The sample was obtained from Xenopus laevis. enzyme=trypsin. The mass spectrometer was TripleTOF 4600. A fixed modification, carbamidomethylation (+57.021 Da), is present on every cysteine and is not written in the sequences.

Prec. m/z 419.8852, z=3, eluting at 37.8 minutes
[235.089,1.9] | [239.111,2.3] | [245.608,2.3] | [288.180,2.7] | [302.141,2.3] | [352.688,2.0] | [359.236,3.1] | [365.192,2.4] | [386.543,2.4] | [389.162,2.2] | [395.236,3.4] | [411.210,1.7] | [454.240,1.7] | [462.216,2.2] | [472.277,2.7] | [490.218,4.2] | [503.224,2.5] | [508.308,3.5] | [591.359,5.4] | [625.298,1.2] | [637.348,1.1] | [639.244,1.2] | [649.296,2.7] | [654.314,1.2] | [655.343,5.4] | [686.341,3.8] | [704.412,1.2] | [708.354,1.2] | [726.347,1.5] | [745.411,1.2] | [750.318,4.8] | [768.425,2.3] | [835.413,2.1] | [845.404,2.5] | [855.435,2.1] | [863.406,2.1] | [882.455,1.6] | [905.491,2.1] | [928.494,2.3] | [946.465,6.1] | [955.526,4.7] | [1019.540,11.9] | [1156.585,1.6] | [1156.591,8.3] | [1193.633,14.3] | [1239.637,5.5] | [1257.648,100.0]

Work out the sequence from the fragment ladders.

Precursor: m/z 419.8852; charge: 3+; neutral mass: 1256.634 Da.

Start at 19.018 (water plus a proton) and follow the y series from the C-terminus:
y(n) 395.236: +376.218 = unidentified residues
y(n) 508.308: +113.072 = L/I
y(n) 655.343: +147.035 = M(+15.99)
y(n) 768.425: +113.082 = L/I
y(n) 905.491: +137.066 = H
y(n) 1019.540: +114.049 = a gap consistent with N, or G + G
y(n) 1156.591: +137.051 = H
Intact peptide (MH+) less the final y ion: 101.05 = T

Here is the b series, read from the N-terminus and starting from a proton (1.007):
b2 239.111: +238.104 = a mass that would fit H + T
b(n) 490.218: +251.107 = a mass that would fit H + N
b(n) 750.318: +260.100 = a mass that would fit E + M, or L/I + M(+15.99), or P + Y
b(n) 863.406: +113.088 = L/I
Subtract the last b ion from the whole peptide (MH+, less water): 376.22 = unidentified residues

Combined: TH(114.049 Da)HLM(ox)L(376.218 Da). These steps give only the mass of each gap. L is written for L/I.

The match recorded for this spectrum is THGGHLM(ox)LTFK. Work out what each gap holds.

Gap 114.049 -> GG (114.043)
Gap 376.218 -> TFK (376.211)
The peptide's calculated mass is 1256.634 Da.

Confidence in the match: very high
Peak annotations:
1019.540: y9+
1156.591: y10+
946.465: b9-H2O+
655.343: y5+
750.318: b7+
955.526: y9-CH4SO+
490.218: b5+
508.308: y4+
395.236: y3+
845.404: b8-H2O+
365.192: internal GGHL
239.111: b2+
768.425: y6+
245.608: b5++
389.162: internal HGGH
462.216: a5+
905.491: y7+
835.413: a8+
863.406: b8+
637.348: y5-H2O+